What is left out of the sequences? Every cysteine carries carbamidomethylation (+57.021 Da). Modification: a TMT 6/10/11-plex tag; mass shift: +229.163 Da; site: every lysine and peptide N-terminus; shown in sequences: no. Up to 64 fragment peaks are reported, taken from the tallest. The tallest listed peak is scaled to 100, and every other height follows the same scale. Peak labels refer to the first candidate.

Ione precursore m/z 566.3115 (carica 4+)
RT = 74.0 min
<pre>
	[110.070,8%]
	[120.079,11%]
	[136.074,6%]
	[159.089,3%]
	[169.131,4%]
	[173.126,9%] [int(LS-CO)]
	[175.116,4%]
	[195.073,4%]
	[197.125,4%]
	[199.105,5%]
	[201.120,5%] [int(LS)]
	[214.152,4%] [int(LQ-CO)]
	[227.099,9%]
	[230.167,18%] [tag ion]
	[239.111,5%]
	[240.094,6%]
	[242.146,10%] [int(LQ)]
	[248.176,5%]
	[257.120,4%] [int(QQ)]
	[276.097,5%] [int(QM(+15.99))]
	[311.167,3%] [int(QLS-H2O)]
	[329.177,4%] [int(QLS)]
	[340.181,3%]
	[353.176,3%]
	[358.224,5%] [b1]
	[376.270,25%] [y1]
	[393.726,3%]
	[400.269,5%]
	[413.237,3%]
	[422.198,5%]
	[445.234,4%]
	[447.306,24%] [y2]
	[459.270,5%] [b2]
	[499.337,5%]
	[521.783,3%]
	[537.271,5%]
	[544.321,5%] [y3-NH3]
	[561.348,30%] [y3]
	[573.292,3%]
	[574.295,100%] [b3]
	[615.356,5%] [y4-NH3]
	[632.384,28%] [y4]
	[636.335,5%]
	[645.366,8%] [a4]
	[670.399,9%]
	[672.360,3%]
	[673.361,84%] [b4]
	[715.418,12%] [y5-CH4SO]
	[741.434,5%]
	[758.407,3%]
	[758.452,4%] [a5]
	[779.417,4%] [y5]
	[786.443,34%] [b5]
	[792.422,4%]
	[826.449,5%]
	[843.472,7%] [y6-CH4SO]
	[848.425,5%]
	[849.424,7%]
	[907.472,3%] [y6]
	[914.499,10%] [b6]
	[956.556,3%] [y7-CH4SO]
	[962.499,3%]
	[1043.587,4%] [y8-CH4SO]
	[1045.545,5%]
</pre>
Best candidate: QTDVLQQLSIQM(+15.99)ANAK [almost certain, 99%]
PTMs: oxidation on M12 | Formula: C91[13C]8H170N24[15N]2O31S | Calculated mass: 2261.2455 Da | Explained intensity: 73% | Bonds covered: 12 of 15 | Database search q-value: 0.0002 | Taxon: Mus musculus | Residues the ladder does not order: Q7-I10

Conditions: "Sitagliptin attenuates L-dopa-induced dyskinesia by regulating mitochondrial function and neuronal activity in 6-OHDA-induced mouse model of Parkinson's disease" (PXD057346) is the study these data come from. Sample source (organism): Mus musculus. Sample conditions: run type: fraction series; material: striatum; mixed conditions: vehicle + L-dopa and sitagliptin + L-dopa; fraction: fraction 07. The protease here was trypsin. How were the spectra acquired? On Orbitrap Exploris 240, using HCD.